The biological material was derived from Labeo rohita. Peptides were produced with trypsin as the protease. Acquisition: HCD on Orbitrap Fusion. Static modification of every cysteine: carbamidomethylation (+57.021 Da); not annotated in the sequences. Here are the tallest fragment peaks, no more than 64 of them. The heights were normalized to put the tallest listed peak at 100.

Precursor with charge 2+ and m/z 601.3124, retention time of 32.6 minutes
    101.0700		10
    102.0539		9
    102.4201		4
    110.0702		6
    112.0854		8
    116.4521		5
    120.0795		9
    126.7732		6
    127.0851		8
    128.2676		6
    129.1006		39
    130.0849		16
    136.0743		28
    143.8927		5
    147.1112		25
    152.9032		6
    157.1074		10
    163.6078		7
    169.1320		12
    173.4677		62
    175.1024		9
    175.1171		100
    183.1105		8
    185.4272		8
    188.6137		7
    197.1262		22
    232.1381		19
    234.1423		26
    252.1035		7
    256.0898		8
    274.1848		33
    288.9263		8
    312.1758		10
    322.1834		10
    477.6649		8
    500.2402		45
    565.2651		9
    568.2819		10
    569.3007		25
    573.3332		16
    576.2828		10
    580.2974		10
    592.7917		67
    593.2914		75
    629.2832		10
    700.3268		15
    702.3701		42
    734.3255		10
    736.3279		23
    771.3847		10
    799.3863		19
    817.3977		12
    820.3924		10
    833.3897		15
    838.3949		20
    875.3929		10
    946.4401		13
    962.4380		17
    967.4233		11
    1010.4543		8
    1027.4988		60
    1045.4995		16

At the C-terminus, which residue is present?
R, that is, arginine.

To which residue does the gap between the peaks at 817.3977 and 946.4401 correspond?
The gap amounts to 129.0424; the matching residue is glutamate (E) at residue mass 129.0426.

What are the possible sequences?
RVEDEAVLDR, probability 0.99

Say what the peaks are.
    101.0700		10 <?>
    102.0539		9 <imm E>
    102.4201		4 <?>
    110.0702		6 <?>
    112.0854		8 <imm R-17>
    116.4521		5 <?>
    120.0795		9 <?>
    126.7732		6 <?>
    127.0851		8 <?>
    128.2676		6 <?>
    129.1006		39 <?>
    130.0849		16 <?>
    136.0743		28 <?>
    143.8927		5 <?>
    147.1112		25 <?>
    152.9032		6 <?>
    157.1074		10 <y1-18>
    163.6078		7 <?>
    169.1320		12 <?>
    173.4677		62 <?>
    175.1024		9 <?>
    175.1171		100 <y1>
    183.1105		8 <?>
    185.4272		8 <?>
    188.6137		7 <?>
    197.1262		22 <?>
    232.1381		19 <?>
    234.1423		26 <?>
    252.1035		7 <?>
    256.0898		8 <?>
    274.1848		33 <?>
    288.9263		8 <?>
    312.1758		10 <?>
    322.1834		10 <?>
    477.6649		8 <?>
    500.2402		45 <b4>
    565.2651		9 <?>
    568.2819		10 <?>
    569.3007		25 <?>
    573.3332		16 <y5>
    576.2828		10 <?>
    580.2974		10 <?>
    592.7917		67 <p-17^2>
    593.2914		75 <p-17^2 iso1>
    629.2832		10 <b5>
    700.3268		15 <b6>
    702.3701		42 <y6>
    734.3255		10 <?>
    736.3279		23 <?>
    771.3847		10 <?>
    799.3863		19 <b7>
    817.3977		12 <y7>
    820.3924		10 <?>
    833.3897		15 <?>
    838.3949		20 <?>
    875.3929		10 <?>
    946.4401		13 <y8>
    962.4380		17 <?>
    967.4233		11 <?>
    1010.4543		8 <?>
    1027.4988		60 <b9>
    1045.4995		16 <y9>